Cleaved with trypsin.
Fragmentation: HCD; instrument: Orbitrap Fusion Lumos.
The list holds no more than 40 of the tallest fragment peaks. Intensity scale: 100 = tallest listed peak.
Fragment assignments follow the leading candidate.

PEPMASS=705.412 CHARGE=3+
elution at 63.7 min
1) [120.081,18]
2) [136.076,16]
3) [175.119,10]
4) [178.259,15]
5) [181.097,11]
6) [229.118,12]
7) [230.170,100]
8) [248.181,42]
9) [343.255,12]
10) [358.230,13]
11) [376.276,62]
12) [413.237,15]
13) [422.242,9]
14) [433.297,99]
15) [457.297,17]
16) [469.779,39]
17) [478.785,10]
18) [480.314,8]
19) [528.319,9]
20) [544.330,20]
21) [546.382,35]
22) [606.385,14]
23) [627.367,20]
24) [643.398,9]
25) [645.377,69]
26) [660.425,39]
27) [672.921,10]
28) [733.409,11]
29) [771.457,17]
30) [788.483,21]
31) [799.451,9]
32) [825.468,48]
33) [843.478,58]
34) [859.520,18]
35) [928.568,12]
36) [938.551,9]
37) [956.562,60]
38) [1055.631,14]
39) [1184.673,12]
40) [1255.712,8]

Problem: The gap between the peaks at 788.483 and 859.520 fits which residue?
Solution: The residue mass of alanine (A) is 71.037, which matches the gap of 71.037.

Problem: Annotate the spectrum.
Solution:
229.118,VE internal
230.170,tag ion
358.230,b1
376.276,y1
413.237,TPTL internal
433.297,y2
457.297,b2
544.330,b3
546.382,y3
627.367,b4-H2O
643.398,y4-NH3
645.377,b4
660.425,y4
771.457,y5-NH3
788.483,y5
825.468,b6-H2O
843.478,b6
859.520,y6
928.568,a7
938.551,b7-H2O
956.562,b7
1055.631,b8
1184.673,b9
1255.712,b10

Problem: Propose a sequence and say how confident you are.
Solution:
- (tmt)-QVSTPTLVEAAQNLGK(tmt)	0.99

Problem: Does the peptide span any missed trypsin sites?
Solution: Zero.